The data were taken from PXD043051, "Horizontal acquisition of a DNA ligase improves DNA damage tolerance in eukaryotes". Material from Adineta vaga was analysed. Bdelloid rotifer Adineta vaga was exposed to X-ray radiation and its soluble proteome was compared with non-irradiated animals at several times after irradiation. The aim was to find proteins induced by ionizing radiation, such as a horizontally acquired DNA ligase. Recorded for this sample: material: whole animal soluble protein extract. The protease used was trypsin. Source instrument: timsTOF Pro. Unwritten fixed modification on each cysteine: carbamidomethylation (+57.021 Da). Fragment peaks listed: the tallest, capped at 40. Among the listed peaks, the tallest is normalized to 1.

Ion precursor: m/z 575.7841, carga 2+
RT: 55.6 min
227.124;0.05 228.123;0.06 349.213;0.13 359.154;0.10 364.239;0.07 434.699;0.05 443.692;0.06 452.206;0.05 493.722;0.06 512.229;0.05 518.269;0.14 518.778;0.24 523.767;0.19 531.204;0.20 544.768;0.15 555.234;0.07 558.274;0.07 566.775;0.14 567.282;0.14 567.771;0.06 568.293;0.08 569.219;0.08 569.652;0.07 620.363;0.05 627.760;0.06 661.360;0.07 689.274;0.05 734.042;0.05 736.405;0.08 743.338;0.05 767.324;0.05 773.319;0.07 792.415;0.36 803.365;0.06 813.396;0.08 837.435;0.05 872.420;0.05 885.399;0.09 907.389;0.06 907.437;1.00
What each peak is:
- 620.363: y6
- 792.415: y8
- 907.437: y9
- 518.269: y10²⁺
- 359.154: b3
- 531.204: b5
- 689.274: b7
- 452.206: b9²⁺
- 885.399: b9-H2O
- 443.692: b9-NH3²⁺
- 493.722: b10-H2O²⁺
- 566.775: precursor-H2O²⁺
Putative peptide: DKDGDGTITTK (very strong, 99%)
Elemental formula: C46H79N13O21; Calculated mass: 1149.5513 Da; Bond coverage: 6 of 10; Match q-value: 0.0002; Measured neutral mass: 1149.554 Da; Peptide ends: one end was not made by the enzyme